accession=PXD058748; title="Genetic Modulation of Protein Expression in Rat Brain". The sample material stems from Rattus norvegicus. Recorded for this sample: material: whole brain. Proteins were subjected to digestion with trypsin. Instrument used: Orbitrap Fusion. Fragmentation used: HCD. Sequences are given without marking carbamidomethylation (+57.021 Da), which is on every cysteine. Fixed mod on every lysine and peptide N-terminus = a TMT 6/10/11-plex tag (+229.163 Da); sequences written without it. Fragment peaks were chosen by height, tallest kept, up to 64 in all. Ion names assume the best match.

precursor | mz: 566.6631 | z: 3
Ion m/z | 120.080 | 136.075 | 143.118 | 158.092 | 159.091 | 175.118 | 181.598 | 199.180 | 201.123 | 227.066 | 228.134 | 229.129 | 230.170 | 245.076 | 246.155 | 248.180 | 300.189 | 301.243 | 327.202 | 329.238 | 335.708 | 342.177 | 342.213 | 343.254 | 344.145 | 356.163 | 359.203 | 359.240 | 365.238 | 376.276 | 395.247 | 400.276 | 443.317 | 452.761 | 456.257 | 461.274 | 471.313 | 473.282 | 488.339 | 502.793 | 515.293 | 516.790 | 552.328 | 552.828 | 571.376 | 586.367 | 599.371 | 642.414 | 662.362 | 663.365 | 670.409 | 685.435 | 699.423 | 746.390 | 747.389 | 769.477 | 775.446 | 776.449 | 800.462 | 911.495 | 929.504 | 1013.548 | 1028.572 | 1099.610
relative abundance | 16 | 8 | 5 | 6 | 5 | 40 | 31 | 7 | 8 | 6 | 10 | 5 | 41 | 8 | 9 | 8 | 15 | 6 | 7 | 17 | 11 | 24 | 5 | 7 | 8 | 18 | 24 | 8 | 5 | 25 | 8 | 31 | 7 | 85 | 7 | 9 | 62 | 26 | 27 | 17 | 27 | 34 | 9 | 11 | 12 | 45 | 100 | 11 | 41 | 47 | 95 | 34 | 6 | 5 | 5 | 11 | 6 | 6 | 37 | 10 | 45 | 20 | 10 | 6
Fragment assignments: 175.118 y1, 246.155 y2, 359.240 y3, 473.282 y4, 586.367 y5, 685.435 y6, 800.462 y7, 929.504 y8, 1028.572 y9, 1099.610 y10, 329.238 b1, 400.276 b2, 471.313 b3, 599.371 b4, 670.409 b5, 769.477 b6, 1013.548 b8, 158.092 y1-NH3, 229.129 y2-NH3, 342.213 y3-NH3, 456.257 y4-NH3, 911.495 y8-H2O, 301.243 a1, 443.317 a3, 571.376 a4, 642.414 a5, 227.066 internal ED-H2O, 228.134 internal LN, 245.076 internal ED, 327.202 internal VLN, 342.177 internal AAQA, 344.145 internal VED, 230.170 whole tag
Top candidate: VAAQAVEDVLNIAR
Probability: 99%
Other candidates: -
Molecular formula: C71[13C]4H129N20[15N]O23
Intensity explained: 59%
Bonds covered: 13 of 13
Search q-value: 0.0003
Protein: NAD kinase 2, mitochondrial (Nadk2, Q1HCL7)
Residues: 309-322
Organism: Rattus norvegicus
Precursor neutral mass: 1696.967 Da
Stretches of unproven order: none